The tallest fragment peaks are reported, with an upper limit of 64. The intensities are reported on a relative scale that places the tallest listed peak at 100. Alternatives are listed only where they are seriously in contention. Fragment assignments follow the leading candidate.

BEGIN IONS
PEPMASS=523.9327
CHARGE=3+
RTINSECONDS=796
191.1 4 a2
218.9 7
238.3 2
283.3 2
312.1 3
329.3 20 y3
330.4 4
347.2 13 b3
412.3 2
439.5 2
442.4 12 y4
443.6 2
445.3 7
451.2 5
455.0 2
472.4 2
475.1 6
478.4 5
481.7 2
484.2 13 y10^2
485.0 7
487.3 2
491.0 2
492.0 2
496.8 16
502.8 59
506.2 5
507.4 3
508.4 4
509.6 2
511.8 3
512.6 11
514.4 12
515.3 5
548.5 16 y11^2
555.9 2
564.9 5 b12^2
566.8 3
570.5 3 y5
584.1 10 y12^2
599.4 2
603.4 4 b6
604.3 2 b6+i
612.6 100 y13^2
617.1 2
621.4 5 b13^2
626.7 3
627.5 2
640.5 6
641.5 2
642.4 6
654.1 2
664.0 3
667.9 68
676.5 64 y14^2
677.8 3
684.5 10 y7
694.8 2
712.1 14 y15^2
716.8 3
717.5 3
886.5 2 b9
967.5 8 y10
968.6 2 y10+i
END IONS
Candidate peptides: {"M[+15.9949]AQGAKPGEGGQLPGR": "99%"}
Mods: oxidation on M1 | Precursor error: +2.1 ppm | Share of listed intensity explained: 51% | Bond coverage: 10 of 15 | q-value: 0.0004 | Observed mass: 1568.776 Da

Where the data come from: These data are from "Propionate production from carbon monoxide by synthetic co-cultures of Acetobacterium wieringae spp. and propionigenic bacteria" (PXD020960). Species in the dataset: Acetobacterium wieringae and Anaerotignum neopropionicum DSM 3847. Experimental condition: strain: Acetobacterium wieringae strain JM + Anaerotignum neopropionicum DSM 3847; material: cell pellet; treatment: carbon monoxide with 20 mM acetate; medium: basal medium with 1 mM formate, 0.1 g/L yeast extract, 20 mM acetate, CO/N2/CO2 (50:30:20) headspace; time: day 15; extract: SDS lysate, in-gel trypsin digest; fraction: gel slice 1. Protease used: trypsin. Acquisition details: instrument LTQ Orbitrap, fragmentation CID. Fragments were measured at unit resolution, so match them within 0.5 m/z.